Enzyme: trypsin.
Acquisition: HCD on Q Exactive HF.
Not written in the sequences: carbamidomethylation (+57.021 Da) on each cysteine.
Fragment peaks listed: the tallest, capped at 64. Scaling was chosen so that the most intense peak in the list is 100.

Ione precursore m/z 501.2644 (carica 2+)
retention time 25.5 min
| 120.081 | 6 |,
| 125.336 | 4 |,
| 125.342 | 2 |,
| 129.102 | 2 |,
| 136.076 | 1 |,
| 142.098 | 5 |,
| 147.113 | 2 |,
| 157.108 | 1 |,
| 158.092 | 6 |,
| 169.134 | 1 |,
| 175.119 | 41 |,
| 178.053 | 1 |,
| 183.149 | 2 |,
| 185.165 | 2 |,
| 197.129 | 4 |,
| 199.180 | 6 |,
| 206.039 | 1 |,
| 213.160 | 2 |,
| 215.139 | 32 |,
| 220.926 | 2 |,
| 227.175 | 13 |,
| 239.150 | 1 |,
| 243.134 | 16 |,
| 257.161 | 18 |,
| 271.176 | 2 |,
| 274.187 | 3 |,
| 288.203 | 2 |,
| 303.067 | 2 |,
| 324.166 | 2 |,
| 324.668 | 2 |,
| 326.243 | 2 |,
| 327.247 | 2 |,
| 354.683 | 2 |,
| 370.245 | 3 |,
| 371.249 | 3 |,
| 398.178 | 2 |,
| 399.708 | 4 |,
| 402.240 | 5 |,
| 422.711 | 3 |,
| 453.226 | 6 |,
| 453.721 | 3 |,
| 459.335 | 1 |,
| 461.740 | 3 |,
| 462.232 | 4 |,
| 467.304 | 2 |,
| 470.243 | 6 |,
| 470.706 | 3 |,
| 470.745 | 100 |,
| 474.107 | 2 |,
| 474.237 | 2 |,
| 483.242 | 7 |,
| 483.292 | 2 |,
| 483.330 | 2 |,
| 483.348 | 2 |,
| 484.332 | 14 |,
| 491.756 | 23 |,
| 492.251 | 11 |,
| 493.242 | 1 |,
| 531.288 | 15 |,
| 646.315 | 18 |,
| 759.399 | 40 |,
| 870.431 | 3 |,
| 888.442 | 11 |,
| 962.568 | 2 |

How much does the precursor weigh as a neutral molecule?
Neutral mass = 2 × (m/z − 1.00728) = 1000.514 Da.

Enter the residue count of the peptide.
Number of residues: 8.

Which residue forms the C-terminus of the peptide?
Arginine, symbol R.

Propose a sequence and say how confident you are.
LELDENLR [0.99]

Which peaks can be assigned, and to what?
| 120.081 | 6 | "n/a",
| 125.336 | 4 | "n/a",
| 125.342 | 2 | "n/a",
| 129.102 | 2 | "n/a",
| 136.076 | 1 | "n/a",
| 142.098 | 5 | "n/a",
| 147.113 | 2 | "n/a",
| 157.108 | 1 | "y1-H2O",
| 158.092 | 6 | "y1-NH3",
| 169.134 | 1 | "n/a",
| 175.119 | 41 | "y1",
| 178.053 | 1 | "n/a",
| 183.149 | 2 | "n/a",
| 185.165 | 2 | "n/a",
| 197.129 | 4 | "n/a",
| 199.180 | 6 | "n/a",
| 206.039 | 1 | "n/a",
| 213.160 | 2 | "n/a",
| 215.139 | 32 | "a2",
| 220.926 | 2 | "n/a",
| 227.175 | 13 | "n/a",
| 239.150 | 1 | "n/a",
| 243.134 | 16 | "b2",
| 257.161 | 18 | "n/a",
| 271.176 | 2 | "y2-NH3",
| 274.187 | 3 | "n/a",
| 288.203 | 2 | "y2",
| 303.067 | 2 | "n/a",
| 324.166 | 2 | "n/a",
| 324.668 | 2 | "n/a",
| 326.243 | 2 | "n/a",
| 327.247 | 2 | "n/a",
| 354.683 | 2 | "n/a",
| 370.245 | 3 | "n/a",
| 371.249 | 3 | "n/a",
| 398.178 | 2 | "n/a",
| 399.708 | 4 | "n/a",
| 402.240 | 5 | "n/a",
| 422.711 | 3 | "n/a",
| 453.226 | 6 | "n/a",
| 453.721 | 3 | "n/a",
| 459.335 | 1 | "n/a",
| 461.740 | 3 | "n/a",
| 462.232 | 4 | "n/a",
| 467.304 | 2 | "n/a",
| 470.243 | 6 | "n/a",
| 470.706 | 3 | "n/a",
| 470.745 | 100 | "n/a",
| 474.107 | 2 | "n/a",
| 474.237 | 2 | "n/a",
| 483.242 | 7 | "n/a",
| 483.292 | 2 | "n/a",
| 483.330 | 2 | "n/a",
| 483.348 | 2 | "n/a",
| 484.332 | 14 | "n/a",
| 491.756 | 23 | "n/a",
| 492.251 | 11 | "n/a",
| 493.242 | 1 | "n/a",
| 531.288 | 15 | "y4",
| 646.315 | 18 | "y5",
| 759.399 | 40 | "y6",
| 870.431 | 3 | "y7-H2O",
| 888.442 | 11 | "y7",
| 962.568 | 2 | "n/a"

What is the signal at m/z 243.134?
Ion b2 is the peak at m/z 243.134: the first 2 residues (LE), charge 1+.

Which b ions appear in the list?
b2.